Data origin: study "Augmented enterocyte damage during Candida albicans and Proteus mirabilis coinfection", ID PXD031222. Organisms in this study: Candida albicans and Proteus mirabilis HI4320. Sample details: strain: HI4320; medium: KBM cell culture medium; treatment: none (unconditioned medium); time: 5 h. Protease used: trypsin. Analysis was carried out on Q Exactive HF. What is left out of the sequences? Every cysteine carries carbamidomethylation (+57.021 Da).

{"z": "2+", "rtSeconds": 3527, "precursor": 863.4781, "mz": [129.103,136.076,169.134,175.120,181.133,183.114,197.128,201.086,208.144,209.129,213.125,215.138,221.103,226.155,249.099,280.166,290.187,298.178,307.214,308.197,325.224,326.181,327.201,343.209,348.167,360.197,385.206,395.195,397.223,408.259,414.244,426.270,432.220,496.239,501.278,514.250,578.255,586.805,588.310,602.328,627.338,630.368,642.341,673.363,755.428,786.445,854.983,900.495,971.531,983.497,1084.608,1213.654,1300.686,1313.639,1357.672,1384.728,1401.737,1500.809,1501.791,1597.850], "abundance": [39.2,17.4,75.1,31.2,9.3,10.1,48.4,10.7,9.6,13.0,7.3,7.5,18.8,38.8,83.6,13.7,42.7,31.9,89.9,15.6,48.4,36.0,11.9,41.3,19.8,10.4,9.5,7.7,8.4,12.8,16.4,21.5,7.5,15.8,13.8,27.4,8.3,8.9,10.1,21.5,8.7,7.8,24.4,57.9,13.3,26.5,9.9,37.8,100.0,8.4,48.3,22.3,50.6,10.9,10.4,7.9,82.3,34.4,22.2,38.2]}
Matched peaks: 971.531: y10, 307.214: b3-H2O, 1401.737: y14, 169.134: int(PV-CO), 673.363: y7, 1300.686: y13, 197.128: int(PV), 325.224: b3, 1084.608: y11, 343.209: y3, 226.155: b2, 1597.850: y16, 900.495: y9, 326.181: y3-NH3, 1500.809: y15, 298.178: int(PVT), 175.120: y1, 514.250: int(PVTSE), 786.445: y8, 642.341: b6, 1213.654: y12, 602.328: y6, 426.270: b4, 414.244: y4, 308.197: b3-NH3, 501.278: y5, 280.166: int(PVT-H2O), 755.428: b7, 209.129: b2-NH3, 408.259: b4-H2O, 208.144: b2-H2O, 385.206: int(PVTS), 627.338: int(PVTSEI), 397.223: y4-NH3, 1384.728: y14-NH3
Proposed sequence: KPVTSEIANIATSAPAR
Certainty: confident
Modified residues: none; Molecular formula: C74H128N22O25; Monoisotopic mass: 1724.9421 Da; Error: -0.3 ppm; Explained intensity: 74%; Backbone bonds with an ion: 15 of 16; From protein: Lipoprotein (PMI1172, B4EVV9); Protein positions: 30-46; Neutral mass: 1724.942 Da; Order not fixed by the main ion series: P15-A16